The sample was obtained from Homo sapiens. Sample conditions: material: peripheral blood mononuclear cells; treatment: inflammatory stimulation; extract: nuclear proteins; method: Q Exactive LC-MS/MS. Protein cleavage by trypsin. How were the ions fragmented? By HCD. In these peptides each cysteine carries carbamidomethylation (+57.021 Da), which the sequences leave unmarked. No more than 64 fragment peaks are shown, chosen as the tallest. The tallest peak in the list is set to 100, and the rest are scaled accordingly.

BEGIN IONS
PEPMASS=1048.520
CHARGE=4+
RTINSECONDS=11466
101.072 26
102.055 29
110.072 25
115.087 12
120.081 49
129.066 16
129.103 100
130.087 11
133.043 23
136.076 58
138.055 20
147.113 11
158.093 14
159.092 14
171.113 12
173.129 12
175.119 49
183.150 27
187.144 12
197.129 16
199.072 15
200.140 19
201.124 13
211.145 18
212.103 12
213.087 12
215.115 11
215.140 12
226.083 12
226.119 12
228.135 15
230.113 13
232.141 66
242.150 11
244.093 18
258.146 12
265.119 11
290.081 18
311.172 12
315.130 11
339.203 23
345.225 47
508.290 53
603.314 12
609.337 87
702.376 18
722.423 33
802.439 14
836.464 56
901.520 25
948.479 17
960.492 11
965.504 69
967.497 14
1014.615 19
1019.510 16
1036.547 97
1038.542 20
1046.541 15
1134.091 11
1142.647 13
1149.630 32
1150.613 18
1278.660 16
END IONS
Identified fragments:
101.072 Q immonium
102.055 E immonium
120.081 F immonium
129.066 internal GA
133.043 C(cam) immonium
136.076 Y immonium
158.093 y1-NH3
171.113 internal LG
173.129 internal TV-CO
175.119 y1
183.150 internal PI-CO
187.144 internal IT-CO
197.129 b4-NH3²⁺
200.140 b2
201.124 internal TV
211.145 internal PI
212.103 internal QT-H2O
215.115 y2-NH3
215.140 internal IT
228.135 internal NI
230.113 internal QT
232.141 y2
242.150 internal IQ
244.093 internal QD
265.119 internal TY
290.081 internal CE
315.130 internal QDA
339.203 internal PIQ
345.225 y3
508.290 y4
603.314 internal PIQTY
609.337 y5
722.423 y6
802.439 b7
836.464 y7
901.520 b8
948.479 y8-NH3
965.504 y8
1014.615 b9
1019.510 y9-NH3
1036.547 y9
1142.647 b11
1149.630 y10
1278.660 y11
Candidate: KAPIQTYVLGANNQETVKYFQDADGCELAENITYLGR as its M+1 isotope (80%)
Precursor neutral mass: 4190.051 Da (M+1 peak)